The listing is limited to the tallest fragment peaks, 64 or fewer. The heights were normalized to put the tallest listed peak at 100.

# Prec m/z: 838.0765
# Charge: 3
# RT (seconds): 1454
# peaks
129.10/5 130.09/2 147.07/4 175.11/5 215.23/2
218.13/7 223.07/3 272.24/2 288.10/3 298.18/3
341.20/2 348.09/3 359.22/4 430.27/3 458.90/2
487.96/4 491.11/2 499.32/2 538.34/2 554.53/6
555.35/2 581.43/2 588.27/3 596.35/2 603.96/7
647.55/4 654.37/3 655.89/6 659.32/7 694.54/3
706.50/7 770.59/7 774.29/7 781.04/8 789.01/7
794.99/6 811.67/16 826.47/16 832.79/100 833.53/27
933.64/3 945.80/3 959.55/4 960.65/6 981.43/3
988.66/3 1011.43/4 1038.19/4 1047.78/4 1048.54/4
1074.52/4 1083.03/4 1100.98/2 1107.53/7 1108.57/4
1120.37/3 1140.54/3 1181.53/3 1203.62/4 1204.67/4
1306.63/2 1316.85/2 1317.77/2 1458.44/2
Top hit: M(ox)SIASSHGGHPLDVPDHVIAYHR [probable]
Elemental formula: C109H166N34O33S
Calculated mass: 2511.2077 Da
Precursor error: -0.0 ppm
Matched intensity: 14%
Bond coverage: 9 of 22
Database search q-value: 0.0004
Neutral mass: 2511.208 Da
Residues whose order the peaks leave open: M1-I3, H7-H10, P11-D13, P15-V18, I19-Y21
Fragment matches: 175.11 y1 | 348.09 b3 | 603.96 y10^2+ | 659.32 y5 | 960.65 y17^2+ | 981.43 b10 | 1047.78 y19^2+ | 1083.03 y20^2+ | 1100.98 b21^2+ | 1107.53 y9 | 1108.57 y9 iso1 | 1306.63 b13

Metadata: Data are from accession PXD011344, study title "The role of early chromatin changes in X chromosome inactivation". The biological source of the sample is Mus musculus. Recorded for this sample: strain: TX1072 female embryonic stem cell line or derived clone; material: embryonic stem cell nuclear extract; extract: anti-FLAG immunoprecipitation, on-bead digest. Digestion was done with trypsin. Fragment spectra were generated by HCD and measured on Orbitrap Fusion. The fragment scans are low resolution (about ±0.5 m/z).